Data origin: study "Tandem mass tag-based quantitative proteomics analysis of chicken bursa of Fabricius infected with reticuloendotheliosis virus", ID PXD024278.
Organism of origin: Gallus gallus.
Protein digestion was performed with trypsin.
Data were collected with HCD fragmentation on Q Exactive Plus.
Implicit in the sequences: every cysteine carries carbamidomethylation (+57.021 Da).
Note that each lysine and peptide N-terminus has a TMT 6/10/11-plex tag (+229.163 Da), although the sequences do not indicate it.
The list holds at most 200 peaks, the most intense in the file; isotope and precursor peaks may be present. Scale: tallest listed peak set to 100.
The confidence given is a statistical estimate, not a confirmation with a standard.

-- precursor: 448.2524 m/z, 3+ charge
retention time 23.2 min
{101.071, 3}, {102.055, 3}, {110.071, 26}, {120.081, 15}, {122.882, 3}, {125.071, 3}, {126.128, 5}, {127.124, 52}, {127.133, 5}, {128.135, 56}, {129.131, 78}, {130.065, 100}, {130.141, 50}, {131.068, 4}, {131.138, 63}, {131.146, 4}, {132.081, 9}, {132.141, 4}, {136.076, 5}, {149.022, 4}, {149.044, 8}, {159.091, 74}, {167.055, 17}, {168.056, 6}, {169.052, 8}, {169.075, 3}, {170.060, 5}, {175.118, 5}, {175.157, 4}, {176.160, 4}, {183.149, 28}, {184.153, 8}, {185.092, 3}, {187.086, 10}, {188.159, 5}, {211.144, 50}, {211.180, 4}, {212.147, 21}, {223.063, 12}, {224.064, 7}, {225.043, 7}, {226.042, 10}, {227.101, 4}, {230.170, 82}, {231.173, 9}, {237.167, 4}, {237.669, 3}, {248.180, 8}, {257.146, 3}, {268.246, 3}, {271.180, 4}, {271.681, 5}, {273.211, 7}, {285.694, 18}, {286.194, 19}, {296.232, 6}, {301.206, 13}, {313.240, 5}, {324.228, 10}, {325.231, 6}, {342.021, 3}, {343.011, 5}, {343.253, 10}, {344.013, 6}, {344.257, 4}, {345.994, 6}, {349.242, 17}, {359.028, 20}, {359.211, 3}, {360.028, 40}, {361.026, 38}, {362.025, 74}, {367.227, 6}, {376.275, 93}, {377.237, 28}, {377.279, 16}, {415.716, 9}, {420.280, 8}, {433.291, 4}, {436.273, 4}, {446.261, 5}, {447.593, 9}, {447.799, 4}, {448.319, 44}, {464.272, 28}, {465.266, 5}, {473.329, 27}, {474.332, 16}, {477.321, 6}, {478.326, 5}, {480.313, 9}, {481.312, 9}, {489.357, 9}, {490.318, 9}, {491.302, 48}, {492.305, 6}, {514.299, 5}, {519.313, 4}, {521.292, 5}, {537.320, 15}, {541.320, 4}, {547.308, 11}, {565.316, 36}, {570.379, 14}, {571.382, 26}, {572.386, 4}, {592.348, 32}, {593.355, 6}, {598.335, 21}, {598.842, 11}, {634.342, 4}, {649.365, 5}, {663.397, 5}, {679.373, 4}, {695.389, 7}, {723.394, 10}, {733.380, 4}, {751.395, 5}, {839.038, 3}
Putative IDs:
  FSTWTDK - very strong
Chemical formula: C57[13C]8H97N11[15N]2O17
Precursor mass error: +1.4 ppm
Explained intensity: 45%
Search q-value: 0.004
Stretches of unproven order: none
Peak labels:
120.081: imm(F)
126.128: reporter ion
127.124: reporter ion
127.133: reporter ion
128.135: reporter ion
129.131: reporter ion
130.141: reporter ion
131.138: reporter ion
131.146: reporter ion
132.141: reporter ion 13C
159.091: imm(W)
230.170: cleaved tag
231.173: cleaved tag 13C
349.242: a1
376.275: y1
377.237: b1
377.279: y1 13C
436.273: a2
446.261: b2-H2O
464.272: b2
491.302: y2
492.305: y2 13C
537.320: a3
547.308: b3-H2O
565.316: b3
592.348: y3
593.355: y3 13C
733.380: b4-H2O
751.395: b4